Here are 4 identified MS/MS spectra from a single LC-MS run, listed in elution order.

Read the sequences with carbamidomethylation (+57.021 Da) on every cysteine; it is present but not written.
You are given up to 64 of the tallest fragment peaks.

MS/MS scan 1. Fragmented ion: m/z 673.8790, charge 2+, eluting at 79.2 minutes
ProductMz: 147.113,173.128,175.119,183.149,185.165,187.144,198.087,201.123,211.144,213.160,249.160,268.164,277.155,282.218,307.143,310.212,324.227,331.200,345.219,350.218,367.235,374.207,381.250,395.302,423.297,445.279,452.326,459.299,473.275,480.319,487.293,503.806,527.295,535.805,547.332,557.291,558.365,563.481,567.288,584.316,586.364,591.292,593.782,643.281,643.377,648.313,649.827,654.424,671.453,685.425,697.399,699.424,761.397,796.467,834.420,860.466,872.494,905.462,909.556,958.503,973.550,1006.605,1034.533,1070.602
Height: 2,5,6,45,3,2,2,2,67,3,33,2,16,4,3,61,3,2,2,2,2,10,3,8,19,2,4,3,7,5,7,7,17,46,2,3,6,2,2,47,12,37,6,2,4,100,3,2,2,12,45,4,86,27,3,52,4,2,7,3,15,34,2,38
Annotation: y6 = 648.31; y7 = 761.40; int. LP = 211.14; int. PLV = 310.21; y8 = 860.47; y6-CH4SO = 584.32; y10^2+ = 535.81; y7-CH4SO = 697.40; int. LP-CO = 183.15; y10 = 1070.60; y5 = 591.29; y10-CH4SO = 1006.61; a2 = 249.16; y8-CH4SO = 796.47; int. LPLV = 423.30; y10-NH3^2+ = 527.30; b2 = 277.16; y9 = 973.55; b5 = 586.36; b3 = 374.21; y9-CH4SO = 909.56; b4 = 487.29; y10-CH4SO^2+ = 503.81; a5 = 558.37; y1 = 175.12; int. PLVLG = 480.32; int. LV = 213.16; int. LV-CO = 185.17; int. LPL = 324.23; a4 = 459.30; int. LGP = 268.16; int. VLGP = 367.24
Peptide candidates:
1. YLPLVLGPTAM[Oxidation]R: secure

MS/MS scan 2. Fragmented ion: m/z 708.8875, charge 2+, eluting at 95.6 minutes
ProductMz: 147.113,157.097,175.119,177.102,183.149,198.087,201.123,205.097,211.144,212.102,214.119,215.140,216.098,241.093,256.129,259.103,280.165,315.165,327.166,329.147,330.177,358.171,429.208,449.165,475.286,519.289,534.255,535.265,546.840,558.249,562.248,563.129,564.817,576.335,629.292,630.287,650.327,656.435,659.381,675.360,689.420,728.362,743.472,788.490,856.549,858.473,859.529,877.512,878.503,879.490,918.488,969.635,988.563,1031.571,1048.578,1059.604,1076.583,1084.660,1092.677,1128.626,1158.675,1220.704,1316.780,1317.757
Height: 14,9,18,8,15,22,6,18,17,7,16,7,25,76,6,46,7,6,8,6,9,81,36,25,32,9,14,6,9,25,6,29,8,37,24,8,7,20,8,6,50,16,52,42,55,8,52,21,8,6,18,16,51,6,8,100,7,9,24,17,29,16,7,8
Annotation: y10 = 1059.60; b3 = 358.17; b2-H2O = 241.09; y8 = 859.53; y9 = 988.56; y6 = 689.42; b2 = 259.10; y7 = 788.49; y5 = 576.34; b4 = 429.21; y4 = 475.29; y11 = 1158.68; int. SQ = 216.10; b5 = 558.25; b6 = 629.29; int. SQ-H2O = 198.09; b7 = 728.36; y1 = 147.11; a3 = 330.18; int. LT = 215.14
Peptide candidates:
1. [Carbamyl]-SQVAEAVLTSQLK: secure

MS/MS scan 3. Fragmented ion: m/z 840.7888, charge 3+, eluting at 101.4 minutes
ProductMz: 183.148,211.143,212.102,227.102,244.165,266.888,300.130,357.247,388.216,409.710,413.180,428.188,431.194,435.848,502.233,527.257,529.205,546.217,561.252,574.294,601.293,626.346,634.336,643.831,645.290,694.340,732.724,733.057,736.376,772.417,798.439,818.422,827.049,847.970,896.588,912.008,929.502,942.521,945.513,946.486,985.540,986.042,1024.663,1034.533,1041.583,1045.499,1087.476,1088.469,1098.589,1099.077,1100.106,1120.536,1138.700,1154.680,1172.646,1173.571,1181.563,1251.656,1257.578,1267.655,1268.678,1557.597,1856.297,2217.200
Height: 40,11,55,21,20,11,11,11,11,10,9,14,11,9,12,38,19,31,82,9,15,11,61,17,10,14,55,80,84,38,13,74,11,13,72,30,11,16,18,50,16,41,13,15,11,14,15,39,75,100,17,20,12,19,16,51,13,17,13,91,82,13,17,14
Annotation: y11 = 1267.66; y20^3+ M+1 = 733.06; y20^2+ = 1098.59; y11^2+ = 634.34; b2 = 212.10; y20^3+ = 732.72; y17^2+ = 912.01; y2 = 244.17; y8 = 945.51; y18^2+ = 985.54; int. PEFGAV = 601.29; y14^2+ = 798.44; y15^2+ = 847.97; int. PEFG = 431.19; y3 = 357.25
Peptide candidates:
1. [Carbamyl]-APLPEFGAVSLKPPQPQFTDLPK: probable

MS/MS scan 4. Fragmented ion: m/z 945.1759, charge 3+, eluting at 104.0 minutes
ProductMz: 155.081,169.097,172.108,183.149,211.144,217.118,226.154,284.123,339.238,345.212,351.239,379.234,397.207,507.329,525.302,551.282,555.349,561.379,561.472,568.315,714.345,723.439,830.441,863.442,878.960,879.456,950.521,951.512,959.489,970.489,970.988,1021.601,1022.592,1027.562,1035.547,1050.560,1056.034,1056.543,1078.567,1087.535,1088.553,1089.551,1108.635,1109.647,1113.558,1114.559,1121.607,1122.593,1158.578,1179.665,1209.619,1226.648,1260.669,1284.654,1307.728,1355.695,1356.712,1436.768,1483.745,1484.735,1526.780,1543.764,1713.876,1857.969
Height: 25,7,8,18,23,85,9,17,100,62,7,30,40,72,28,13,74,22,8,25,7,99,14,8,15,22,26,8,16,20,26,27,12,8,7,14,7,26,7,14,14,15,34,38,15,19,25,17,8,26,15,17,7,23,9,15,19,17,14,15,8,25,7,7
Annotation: int. PLK = 339.24; y7 = 723.44; y2 = 217.12; y5 = 555.35; int. PAPLK = 507.33; y3 = 345.21; int. PADI = 397.21; y11 M+1 = 1109.65; y11 = 1108.64; int. IPAP = 379.23; y10 = 1021.60; y12 = 1179.67; b12 = 1284.65; int. IP = 211.14; int. IP-CO = 183.15; int. PAD = 284.12; y14 = 1436.77; b10 = 1050.56; b5-NH3 = 551.28; y13 = 1307.73; int. KP = 226.15; b16^2+ = 863.44; b14 = 1526.78; b1 = 172.11; b20^2+ = 1056.03; int. PA = 169.10
Peptide candidates:
1. [Carbamyl]-KPADIPQGSLAYLEQASANIPAPLKPT: secure

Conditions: Material from Homo sapiens was analysed. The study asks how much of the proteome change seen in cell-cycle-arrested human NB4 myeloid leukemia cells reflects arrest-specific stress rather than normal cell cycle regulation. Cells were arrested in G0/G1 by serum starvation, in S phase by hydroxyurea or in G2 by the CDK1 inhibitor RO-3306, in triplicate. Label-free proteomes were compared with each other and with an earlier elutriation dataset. The spectra were recorded with HCD fragmentation.